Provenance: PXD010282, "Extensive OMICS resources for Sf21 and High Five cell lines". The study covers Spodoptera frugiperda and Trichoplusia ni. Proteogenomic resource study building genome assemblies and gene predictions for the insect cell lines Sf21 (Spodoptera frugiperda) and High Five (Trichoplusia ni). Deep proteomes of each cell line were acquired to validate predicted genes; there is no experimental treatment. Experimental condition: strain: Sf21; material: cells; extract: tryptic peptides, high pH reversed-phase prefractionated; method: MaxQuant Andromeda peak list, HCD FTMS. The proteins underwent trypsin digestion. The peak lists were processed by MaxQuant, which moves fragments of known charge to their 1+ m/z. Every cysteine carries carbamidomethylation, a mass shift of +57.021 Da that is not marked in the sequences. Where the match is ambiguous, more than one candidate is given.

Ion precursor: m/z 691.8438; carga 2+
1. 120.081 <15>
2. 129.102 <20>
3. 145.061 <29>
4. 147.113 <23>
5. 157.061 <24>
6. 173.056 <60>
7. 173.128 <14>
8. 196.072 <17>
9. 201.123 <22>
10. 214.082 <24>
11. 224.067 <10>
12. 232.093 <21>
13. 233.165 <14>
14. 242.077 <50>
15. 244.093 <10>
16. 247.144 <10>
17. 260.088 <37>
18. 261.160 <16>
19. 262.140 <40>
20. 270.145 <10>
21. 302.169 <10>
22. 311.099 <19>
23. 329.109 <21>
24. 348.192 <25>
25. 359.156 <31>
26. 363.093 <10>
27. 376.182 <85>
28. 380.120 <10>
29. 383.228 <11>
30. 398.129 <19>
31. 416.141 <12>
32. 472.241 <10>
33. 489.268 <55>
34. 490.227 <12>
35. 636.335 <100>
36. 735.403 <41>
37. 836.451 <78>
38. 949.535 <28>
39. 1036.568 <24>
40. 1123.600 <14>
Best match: DGSSSLTVFLNDK (prob. 0.99)
Molecular formula: C59H95N15O23; Precursor error: +0.4 ppm; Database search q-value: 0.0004; Measured neutral mass: 1381.673 Da; Order not fixed by the main ion series: D1-G2
Peak identities: 147.11 y1; 262.14 y2; 376.18 y3; 489.27 y4; 636.34 y5; 735.40 y6; 836.45 y7; 949.54 y8; 1036.57 y9; 1123.60 y10; 173.06 b2; 260.09 b3; 129.10 y1-H2O; 359.16 y3-NH3; 472.24 y4-NH3; 242.08 b3-H2O; 329.11 b4-H2O; 416.14 b5-H2O; 145.06 a2; 232.09 a3; 173.13 internal SL-CO; 201.12 internal SL; 233.17 internal FL-CO; 247.14 internal VF; 261.16 internal FL; 302.17 internal SLT; 348.19 internal TVF; 490.23 internal FLND; 120.08 imm F